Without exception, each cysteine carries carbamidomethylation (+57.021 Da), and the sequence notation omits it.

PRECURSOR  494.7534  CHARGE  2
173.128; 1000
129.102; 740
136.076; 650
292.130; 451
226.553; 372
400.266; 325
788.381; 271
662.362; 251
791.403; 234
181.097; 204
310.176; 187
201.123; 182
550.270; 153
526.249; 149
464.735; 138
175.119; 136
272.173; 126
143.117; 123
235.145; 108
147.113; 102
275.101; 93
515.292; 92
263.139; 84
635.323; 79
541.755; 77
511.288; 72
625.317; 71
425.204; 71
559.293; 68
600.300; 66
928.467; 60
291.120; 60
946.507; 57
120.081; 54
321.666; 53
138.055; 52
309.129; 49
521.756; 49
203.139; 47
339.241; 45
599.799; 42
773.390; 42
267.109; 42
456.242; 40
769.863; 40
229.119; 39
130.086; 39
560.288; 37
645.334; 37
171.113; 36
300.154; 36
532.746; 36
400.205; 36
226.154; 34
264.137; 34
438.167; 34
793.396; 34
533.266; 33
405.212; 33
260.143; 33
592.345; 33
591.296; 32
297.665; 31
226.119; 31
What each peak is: y1 +K at 147.11 | y2 +Y at 310.18 | y3 +D at 425.20 | y4 +T at 526.25 | y5 +V at 625.32 | y6 +Y at 788.38 | b2 +TV at 201.12 | y1-H2O at 129.10 | y1-NH3 at 130.09 | a2 at 173.13 | imm Y at 136.08
Matches:
* TVYVTDYK (almost certain, 99%)
PTMs: none; Formula: C46H69N9O15; Precursor mass error: +0.9 ppm; Share of listed intensity explained: 43%; Backbone bonds with an ion: 6 of 7; Species: Fervidobacterium pennivorans; Neutral mass: 987.492 Da; Peptide ends: one end was not made by the enzyme

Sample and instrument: The sample is from Fervidobacterium pennivorans DSM 9078. The sample: strain: DSM 9078; genome: CP003260. Digestion: trypsin. Mass spectrometer: Orbitrap Exploris 480.